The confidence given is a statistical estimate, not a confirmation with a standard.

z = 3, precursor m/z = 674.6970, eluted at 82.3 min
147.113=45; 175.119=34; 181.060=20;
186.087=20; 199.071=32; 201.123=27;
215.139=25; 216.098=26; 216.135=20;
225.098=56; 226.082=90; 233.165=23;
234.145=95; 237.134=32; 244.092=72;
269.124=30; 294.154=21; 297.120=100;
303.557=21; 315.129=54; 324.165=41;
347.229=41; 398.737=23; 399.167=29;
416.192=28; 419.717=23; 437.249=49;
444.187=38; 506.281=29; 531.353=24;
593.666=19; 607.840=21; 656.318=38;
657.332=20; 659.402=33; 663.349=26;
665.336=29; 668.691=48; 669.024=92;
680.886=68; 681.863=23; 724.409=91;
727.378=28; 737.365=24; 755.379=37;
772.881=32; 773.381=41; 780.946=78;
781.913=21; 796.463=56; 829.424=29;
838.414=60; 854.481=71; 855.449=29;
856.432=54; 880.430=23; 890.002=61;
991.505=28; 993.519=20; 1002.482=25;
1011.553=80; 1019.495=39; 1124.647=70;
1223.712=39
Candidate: ENAFLSHVISQHQALLSK, probability 0.99
Modifications: none
Monoisotopic mass: 2021.0694 Da
Precursor mass error: -0.1 ppm
Cleavages seen: 14 of 17
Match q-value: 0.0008
Residues the ladder does not order: E1-N2, S10-Q11, A14-L15
Peak identities:
ion	m/z
y1	147.113
NA internal	186.087
LS internal	201.123
a2	216.098
y2-H2O	216.135
SH internal	225.098
b2-H2O	226.082
y2	234.145
HV internal	237.134
b2	244.092
b3-H2O	297.120
b3	315.129
SHV internal	324.165
y3	347.229
y7^2	398.737
LSHV internal	437.249
b4-H2O	444.187
y9^2	506.281
y5	531.353
y16^3	593.666
y6	659.402
parent-H2O^3	668.691
parent-NH3^3	669.024
y12^2	680.886
y13^2	724.409
b13-H2O^2	737.365
b14-H2O^2	772.881
b14-NH3^2	773.381
y14^2	780.946
y7	796.463
b15-H2O^2	829.424
y15^2	854.481
b8-H2O	880.430
y16^2	890.002
b9-H2O	993.519
y9	1011.553
y10	1124.647
y11	1223.712

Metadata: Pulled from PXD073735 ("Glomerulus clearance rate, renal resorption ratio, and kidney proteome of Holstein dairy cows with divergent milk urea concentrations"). The biological material was derived from Bos taurus. Recorded for this sample: strain: German Holstein; material: kidney cortex and medulla; medium: total mixed ration, 15% crude protein. Enzymatic digestion was performed using trypsin. Spectra were acquired on Q Exactive HF.